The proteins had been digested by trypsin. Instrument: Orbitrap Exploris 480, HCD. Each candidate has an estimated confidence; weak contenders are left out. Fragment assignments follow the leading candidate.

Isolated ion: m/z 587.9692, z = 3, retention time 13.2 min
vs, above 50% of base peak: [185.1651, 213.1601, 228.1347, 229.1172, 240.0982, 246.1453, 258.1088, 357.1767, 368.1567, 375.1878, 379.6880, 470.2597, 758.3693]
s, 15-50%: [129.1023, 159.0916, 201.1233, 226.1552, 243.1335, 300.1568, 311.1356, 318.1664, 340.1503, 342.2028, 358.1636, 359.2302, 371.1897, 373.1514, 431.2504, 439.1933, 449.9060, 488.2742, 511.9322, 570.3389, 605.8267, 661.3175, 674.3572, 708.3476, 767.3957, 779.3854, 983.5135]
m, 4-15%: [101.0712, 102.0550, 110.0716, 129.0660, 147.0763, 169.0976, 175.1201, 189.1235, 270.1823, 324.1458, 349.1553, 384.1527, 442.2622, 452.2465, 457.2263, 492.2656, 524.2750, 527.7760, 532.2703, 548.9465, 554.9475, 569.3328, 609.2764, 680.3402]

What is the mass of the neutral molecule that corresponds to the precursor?
1760.886 Da, which is the difference m/z − 1.00728 multiplied by 3.

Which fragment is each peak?
175.1201  y1
532.2703  y4
661.3175  y5
758.3693  y6
379.6880  y6 2+
983.5135  y8
492.2656  y8 2+
527.7760  y9 2+
605.8267  y11 2+
674.3572  y12 2+
449.9060  y12 3+
767.3957  y13 2+
511.9322  y13 3+
554.9475  y14 3+
229.1172  b2
609.2764  b5
708.3476  b6
779.3854  b7
680.3402  b12 2+
201.1233  a2
228.1347  internal GVA
340.1503  internal EEV-H2O
358.1636  internal EEV
102.0550  immonium E
110.0716  immonium H
159.0916  immonium W

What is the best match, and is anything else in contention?
VEWHGVAPKPEEVER (99%)